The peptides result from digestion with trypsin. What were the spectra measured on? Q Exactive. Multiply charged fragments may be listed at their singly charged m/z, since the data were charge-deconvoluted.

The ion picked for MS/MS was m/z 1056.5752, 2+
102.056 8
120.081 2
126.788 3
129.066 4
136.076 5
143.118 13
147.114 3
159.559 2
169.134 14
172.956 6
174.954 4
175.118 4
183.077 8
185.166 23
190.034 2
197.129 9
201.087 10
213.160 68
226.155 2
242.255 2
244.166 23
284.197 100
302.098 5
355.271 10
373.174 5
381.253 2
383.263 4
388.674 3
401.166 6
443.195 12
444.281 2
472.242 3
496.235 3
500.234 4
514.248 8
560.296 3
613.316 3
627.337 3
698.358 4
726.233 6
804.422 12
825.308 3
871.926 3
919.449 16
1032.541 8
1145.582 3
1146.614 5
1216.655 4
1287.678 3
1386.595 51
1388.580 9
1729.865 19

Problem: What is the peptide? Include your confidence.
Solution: VLAVPVMDAALIDFALNDPK
Probability: 99%
Could also be: none in contention

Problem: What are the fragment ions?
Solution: 284.197 [b3], 213.160 [b2], 185.166 [a2], 244.166 [y2], 1729.865 [y16], 919.449 [y8], 169.134 [internal VP-CO], 804.422 [y7], 443.195 [internal PVMD], 355.271 [a4], 197.129 [internal VP], 1032.541 [y9], 1216.655 [y11], 383.263 [b4], 147.114 [y1], 1287.678 [y12], 226.155 [y2-H2O], 120.081 [immonium F]

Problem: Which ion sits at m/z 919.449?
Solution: Ion: y8. m/z: 919.449. Corresponds to the last 8 residues (DFALNDPK), charge 1+.

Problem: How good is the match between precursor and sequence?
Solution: The theoretical value, m/z 1056.5741, yields a relative error of +1.0 ppm.